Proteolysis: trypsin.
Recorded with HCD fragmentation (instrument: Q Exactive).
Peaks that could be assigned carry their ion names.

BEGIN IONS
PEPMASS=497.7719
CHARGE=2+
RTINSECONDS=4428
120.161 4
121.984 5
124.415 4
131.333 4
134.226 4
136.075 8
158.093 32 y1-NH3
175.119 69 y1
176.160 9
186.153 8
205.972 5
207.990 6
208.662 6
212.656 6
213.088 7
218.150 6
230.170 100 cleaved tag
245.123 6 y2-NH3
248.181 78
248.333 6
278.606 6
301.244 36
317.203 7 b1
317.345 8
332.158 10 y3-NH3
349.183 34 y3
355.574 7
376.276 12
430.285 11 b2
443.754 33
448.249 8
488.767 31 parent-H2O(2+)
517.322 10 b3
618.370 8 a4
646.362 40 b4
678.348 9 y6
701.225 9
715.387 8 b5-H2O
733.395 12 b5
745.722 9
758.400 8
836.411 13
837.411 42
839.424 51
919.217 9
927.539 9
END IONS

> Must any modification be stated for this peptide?
Yes, the following: a TMT 6/10/11-plex tag on the N-terminus.

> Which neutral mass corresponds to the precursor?
The value is 993.529 Da, the product of (m/z − 1.00728) and 2.

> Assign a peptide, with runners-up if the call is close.
(tmt)-SISESSR
Certainty: 95%
Next best: none found

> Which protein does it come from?
Utrophin (UTRN, P46939), residues 825 to 831 (not unique: other genes encoding it, 1).

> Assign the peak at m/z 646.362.
The peak at m/z 646.362 is the ion b4, which here means the first 4 residues (SISE), charge 1+.